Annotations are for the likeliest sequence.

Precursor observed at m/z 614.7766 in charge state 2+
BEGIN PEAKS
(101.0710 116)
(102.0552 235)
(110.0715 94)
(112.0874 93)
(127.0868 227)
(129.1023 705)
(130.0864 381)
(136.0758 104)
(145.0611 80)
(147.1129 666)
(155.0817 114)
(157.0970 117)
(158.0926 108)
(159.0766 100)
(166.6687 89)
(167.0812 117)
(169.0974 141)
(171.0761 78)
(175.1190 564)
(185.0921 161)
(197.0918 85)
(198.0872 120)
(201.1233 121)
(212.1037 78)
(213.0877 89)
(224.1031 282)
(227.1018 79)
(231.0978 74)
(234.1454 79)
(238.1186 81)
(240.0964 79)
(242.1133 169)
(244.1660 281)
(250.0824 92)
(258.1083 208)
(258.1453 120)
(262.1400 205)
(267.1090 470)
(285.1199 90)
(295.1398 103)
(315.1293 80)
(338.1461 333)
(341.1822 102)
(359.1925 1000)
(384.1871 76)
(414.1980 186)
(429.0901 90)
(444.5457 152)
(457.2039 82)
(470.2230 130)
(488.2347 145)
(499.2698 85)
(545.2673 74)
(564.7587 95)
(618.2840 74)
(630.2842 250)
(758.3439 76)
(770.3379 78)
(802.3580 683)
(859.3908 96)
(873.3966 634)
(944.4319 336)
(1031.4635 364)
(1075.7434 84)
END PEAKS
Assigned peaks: 359.19 -> y3 | 129.10 -> y1-H2O | 802.36 -> y7 | 147.11 -> y1 | 873.40 -> y8 | 267.11 -> b3-H2O | 130.09 -> y1-NH3 | 1031.46 -> y10 | 944.43 -> y9 | 338.15 -> b4-H2O | 102.06 -> imm(E) | 258.11 -> internal EQ | 262.14 -> y2 | 185.09 -> internal PS | 488.23 -> y4 | 470.22 -> y4-H2O | 198.09 -> b2 | 157.10 -> internal PS-CO | 167.08 -> internal PS-H2O | 101.07 -> imm(Q) | 341.18 -> y3-H2O | 159.08 -> internal SA | 564.76 -> y11 2+ | 285.12 -> b3 | 213.09 -> internal PD | 315.13 -> internal GEQ | 240.10 -> internal EQ-H2O | 227.10 -> internal EP | 384.19 -> internal PSAAG
Interpretation: [Carbamyl]-GPSAAGEQEPDK [99%]
PTMs: carbamylation on the N-terminus
Molecular formula: C49H77N15O22
Calculated monoisotopic mass: 1227.5368 Da
Precursor error: +1.5 ppm
Share of listed intensity explained: 63%
Cleavages seen: 9 of 11
Protein: Methionine aminopeptidase 2 (METAP2, P50579)
Neutral mass: 1227.539 Da

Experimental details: In terms of species, the sample is from Homo sapiens. The sample: clinical group: histologically normal; time: adult; material: adrenal gland; extract: basic reversed-phase peptide fractionation; method: basic reversed-phase fractionation, LTQ Orbitrap Velos; fraction: 13. Protease: trypsin. Ion dissociation was performed by HCD.